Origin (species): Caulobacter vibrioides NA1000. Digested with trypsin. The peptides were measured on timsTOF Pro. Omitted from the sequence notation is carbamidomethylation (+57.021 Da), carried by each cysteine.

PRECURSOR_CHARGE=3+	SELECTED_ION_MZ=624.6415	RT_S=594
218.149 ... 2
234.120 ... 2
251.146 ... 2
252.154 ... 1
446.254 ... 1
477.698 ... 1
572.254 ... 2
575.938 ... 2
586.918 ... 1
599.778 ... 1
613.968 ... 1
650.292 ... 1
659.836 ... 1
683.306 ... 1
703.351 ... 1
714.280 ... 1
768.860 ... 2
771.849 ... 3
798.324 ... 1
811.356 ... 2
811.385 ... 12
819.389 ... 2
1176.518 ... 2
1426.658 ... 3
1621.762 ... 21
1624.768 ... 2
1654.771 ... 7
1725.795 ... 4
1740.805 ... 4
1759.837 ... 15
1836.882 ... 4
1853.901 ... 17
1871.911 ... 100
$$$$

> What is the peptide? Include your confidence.
LHSESEDRKTGADLDAK, probability 0.99

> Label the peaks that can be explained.
1871.911: parent, 1621.762: y15, 811.385: y15^2, 1654.771: b15, 1725.795: b16, 1740.805: y16-H2O, 1426.658: b13, 251.146: b2, 234.120: b4^2, 218.149: y2, 819.389: b15-NH3^2, 683.306: b6, 446.254: y4, 703.351: y13^2, 798.324: b7, 659.836: y12^2

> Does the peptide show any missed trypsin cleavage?
2; cleavage was missed after R8 and K9.

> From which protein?
PspA/IM30 family regulatory protein (CCNA_02447, A0A0H3CC43), residues 188 to 204.

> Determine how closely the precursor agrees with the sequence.
The m/z should be 624.6413 in theory, so the error is +0.3 ppm.